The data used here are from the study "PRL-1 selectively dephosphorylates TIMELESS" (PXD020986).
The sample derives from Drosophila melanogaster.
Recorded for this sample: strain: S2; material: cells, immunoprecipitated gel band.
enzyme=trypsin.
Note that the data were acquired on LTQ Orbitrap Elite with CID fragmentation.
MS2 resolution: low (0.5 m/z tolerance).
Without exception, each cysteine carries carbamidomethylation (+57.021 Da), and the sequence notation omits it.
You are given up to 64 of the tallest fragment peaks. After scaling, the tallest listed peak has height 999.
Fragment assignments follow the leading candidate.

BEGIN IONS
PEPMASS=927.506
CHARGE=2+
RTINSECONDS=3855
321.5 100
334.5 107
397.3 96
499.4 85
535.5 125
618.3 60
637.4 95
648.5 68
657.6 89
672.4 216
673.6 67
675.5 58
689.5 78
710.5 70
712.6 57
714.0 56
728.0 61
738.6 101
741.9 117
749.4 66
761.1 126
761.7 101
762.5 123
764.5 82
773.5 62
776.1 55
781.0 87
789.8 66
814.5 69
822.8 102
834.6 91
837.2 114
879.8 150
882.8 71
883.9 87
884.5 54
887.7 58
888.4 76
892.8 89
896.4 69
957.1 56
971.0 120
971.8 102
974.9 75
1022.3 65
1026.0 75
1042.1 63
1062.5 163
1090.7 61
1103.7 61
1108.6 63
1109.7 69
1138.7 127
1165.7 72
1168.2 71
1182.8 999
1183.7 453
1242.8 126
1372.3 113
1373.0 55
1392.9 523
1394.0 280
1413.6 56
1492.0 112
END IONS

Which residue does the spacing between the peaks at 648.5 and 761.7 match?
The observed gap, 113.2, agrees with the residue mass of leucine or isoleucine (L/I), 113.1.

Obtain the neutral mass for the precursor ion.
Mass (neutral) 1852.997 Da, computed as (m/z − 1.00728) × 2.

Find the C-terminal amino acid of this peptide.
R, arginine.

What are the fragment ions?
y6 (648.5), y7 (761.7), y11 (1182.8), y13 (1392.9), y14^2 (761.1), y15^2 (789.8), b3 (334.5), b6 (672.4), b8 (883.9), b14 (1492.0), y11-17 (1165.7), b6+i (673.6), y11+i (1183.7), y13+i (1394.0)

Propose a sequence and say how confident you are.
FEGKPIPNPLLGLDSTR
Probability correct: 0.99

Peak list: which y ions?
y6, y7, y11, y13, y14 and y15.

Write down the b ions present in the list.
b3, b6, b8 and b14.

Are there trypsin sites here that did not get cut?
None were missed.

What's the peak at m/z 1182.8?
Assignment for m/z 1182.8: y11, i.e. the last 11 residues (PNPLLGLDSTR), charge 1+.